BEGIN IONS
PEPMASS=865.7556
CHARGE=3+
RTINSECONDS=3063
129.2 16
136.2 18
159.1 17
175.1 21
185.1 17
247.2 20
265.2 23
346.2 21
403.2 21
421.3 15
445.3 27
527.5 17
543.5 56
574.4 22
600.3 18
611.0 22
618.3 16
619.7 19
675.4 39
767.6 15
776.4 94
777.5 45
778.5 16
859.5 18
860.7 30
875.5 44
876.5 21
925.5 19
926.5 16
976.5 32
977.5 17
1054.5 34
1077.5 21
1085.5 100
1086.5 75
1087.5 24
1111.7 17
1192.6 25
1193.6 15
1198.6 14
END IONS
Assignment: GTQISHSTLETTFDTTVTTEVNGR 99%
Modified residues: none
Molecular formula: C108H175N31O43
Calculated mass: 2594.2460 Da
Bond coverage: 13 of 23
Protein: Neuron navigator 3 (Nav3, Q80TN7)
Species: Mus musculus
Residues the ladder does not order: G1-T2, Q3-L9, T11-F13, N22-G23
Assigned peaks:
ion	m/z
y1	175.1
y3	346.2
y4	445.3
y5	574.4
y6	675.4
y7	776.4
y8	875.5
y9	976.5
y10	1077.5
y11	1192.6
b2	159.1
b9	925.5
b10	1054.5
b16++	860.7
b12-H2O++	619.7
y7 isotope	777.5
y8 isotope	876.5
y9 isotope	977.5
y11 isotope	1193.6

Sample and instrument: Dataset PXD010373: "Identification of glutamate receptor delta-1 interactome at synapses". The biological source of the sample is Mus musculus. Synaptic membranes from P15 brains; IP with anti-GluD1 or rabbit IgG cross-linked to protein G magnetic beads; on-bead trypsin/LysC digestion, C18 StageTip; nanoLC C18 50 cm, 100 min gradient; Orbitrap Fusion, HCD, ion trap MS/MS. Experimental condition: strain: Swiss; material: brain synaptic membrane fraction; time: postnatal day 15; extract: immunoprecipitation, on-bead tryptic digest. Digestion protease: trypsin. Spectra were acquired by HCD fragmentation; the instrument was Orbitrap Fusion Lumos. MS2 resolution: low (0.5 m/z tolerance).